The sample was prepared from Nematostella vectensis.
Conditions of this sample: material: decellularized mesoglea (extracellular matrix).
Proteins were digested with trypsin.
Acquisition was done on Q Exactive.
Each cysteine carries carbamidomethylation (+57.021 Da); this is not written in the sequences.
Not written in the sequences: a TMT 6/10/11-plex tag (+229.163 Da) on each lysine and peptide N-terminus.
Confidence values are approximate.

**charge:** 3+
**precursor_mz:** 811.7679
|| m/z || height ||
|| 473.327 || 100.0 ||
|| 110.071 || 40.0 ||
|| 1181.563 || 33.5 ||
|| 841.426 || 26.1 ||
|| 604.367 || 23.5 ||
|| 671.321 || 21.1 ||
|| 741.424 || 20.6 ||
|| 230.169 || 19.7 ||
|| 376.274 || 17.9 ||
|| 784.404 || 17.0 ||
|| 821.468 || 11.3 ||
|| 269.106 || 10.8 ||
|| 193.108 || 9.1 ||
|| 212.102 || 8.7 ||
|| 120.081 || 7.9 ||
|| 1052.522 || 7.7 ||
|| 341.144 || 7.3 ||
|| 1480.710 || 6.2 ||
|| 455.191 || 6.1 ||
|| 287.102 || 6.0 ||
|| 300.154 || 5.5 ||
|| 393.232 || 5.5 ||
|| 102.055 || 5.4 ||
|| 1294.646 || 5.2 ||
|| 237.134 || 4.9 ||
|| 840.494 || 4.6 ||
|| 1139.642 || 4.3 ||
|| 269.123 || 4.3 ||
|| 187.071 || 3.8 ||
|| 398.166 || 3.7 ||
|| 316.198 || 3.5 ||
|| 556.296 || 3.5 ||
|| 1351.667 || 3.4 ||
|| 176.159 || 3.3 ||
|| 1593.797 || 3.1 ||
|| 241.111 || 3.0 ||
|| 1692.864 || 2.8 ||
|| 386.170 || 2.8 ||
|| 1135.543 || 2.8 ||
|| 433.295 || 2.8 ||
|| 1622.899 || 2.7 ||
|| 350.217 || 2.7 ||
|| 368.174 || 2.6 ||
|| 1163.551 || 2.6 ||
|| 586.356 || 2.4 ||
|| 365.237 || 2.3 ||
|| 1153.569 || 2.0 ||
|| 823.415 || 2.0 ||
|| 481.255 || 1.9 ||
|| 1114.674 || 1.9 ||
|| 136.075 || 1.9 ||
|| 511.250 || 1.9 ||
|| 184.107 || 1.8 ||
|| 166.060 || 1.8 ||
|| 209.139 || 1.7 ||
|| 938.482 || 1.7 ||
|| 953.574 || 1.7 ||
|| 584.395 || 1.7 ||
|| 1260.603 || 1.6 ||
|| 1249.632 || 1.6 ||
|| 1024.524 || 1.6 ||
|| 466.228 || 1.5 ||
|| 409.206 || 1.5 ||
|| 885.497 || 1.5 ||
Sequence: YYDLGPNEIGELVHMPK (near certain, 99%)
Modifications: only the fixed ones; Monoisotopic mass: 2432.2816 Da; Bonds covered: 16 of 16; Protein's organism: Nematostella vectensis; Residues whose order the peaks leave open: none
Ion assignments: y1 376.27 | y2 473.33 | y3 604.37 | y4 741.42 | y5 840.49 | y6 953.57 | y8 1139.64 | b1 393.23 | b2 556.30 | b3 671.32 | b4 784.40 | b5 841.43 | b6 938.48 | b7 1052.52 | b8 1181.56 | b9 1294.65 | b10 1351.67 | b11 1480.71 | b12 1593.80 | b13 1692.86 | y3-H2O 586.36 | b5-H2O 823.42 | b8-H2O 1163.55 | a1 365.24 | a7 1024.52 | a8 1153.57 | internal PN-CO 184.11 | internal GE 187.07 | internal VH-CO 209.14 | internal PN 212.10 | internal VH 237.13 | internal HM-CO 241.11 | internal HM 269.11 | internal GPN 269.12 | internal EIG 300.15 | internal PNE 341.14 | internal LVH 350.22 | internal VHM 368.17 | internal GPNE 398.17 | internal LVHM 481.26 | internal PNEIG 511.25 | E immonium 102.06 | H immonium 110.07 | Y immonium 136.08 | intact tag 230.17